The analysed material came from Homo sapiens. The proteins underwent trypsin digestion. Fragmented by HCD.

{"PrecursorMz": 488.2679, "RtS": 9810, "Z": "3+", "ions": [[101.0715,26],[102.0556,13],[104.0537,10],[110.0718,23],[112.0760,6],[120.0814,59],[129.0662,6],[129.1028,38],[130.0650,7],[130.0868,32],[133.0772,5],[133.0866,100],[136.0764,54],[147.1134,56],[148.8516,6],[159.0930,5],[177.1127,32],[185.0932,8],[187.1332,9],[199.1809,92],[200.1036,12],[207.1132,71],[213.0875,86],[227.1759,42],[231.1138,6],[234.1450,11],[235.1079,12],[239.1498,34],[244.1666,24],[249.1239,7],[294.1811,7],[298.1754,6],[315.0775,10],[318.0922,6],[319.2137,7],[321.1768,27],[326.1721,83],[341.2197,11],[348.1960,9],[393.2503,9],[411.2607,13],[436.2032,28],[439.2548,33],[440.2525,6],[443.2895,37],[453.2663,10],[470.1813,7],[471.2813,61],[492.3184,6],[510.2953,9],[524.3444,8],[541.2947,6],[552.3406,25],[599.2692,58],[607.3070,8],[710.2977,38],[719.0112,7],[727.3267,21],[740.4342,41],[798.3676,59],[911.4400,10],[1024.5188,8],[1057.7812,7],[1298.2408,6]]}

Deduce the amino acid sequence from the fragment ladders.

The 3+ precursor at m/z 488.2679 corresponds to a neutral mass of 1461.782 Da.

The y-ion series, read from the C-terminus, with a start of 19.018 (water plus a proton):
y1 147.1134: +128.0956 = K
y2 234.1450: +87.0316 = S
y3 321.1768: +87.0318 = S
y4 436.2032: +115.0264 = D
y5 599.2692: +163.0660 = Y
y6 727.3267: +128.0575 = Q
y7 798.3676: +71.0409 = A
y8 911.4400: +113.0724 = L/I
y9 1024.5188: +113.0788 = L/I
Between the last y ion and the whole peptide (MH+): 438.27 = an unread stretch

The b series is read from the N-terminus and starts from a proton (1.007):
b2 227.1759: +226.1686 = tentatively L/I + L/I
b4 439.2548: +212.0789 = possibly D + P (order not shown)
b5 552.3406: +113.0858 = L/I

What the steps support is {226.1686}{212.0789}LLAQYDSSK; they leave the rest open. L = Leu or Ile.

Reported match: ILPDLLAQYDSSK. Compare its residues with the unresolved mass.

IL accounts for the 226.1686 gap (calc. 226.168).
PD accounts for the 212.0789 gap (calc. 212.080).
Whole peptide: calculated 1461.772 Da, measured 1461.782.

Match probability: 0.99
Identified fragments: imm Q at 101.0715; y1-18 at 129.1028; y1-17 at 130.0868; imm Y at 136.0764; y1 at 147.1134; a2 at 199.1809; b2 at 227.1759; y2 at 234.1450; y3 at 321.1768; internal-LPD at 326.1721; a4 at 411.2607; y4 at 436.2032; b4 at 439.2548; internal-PDLLA at 510.2953; a5 at 524.3444; b5 at 552.3406; y5 at 599.2692; y6-17 at 710.2977; y6 at 727.3267; y7 at 798.3676; y8 at 911.4400; y9 at 1024.5188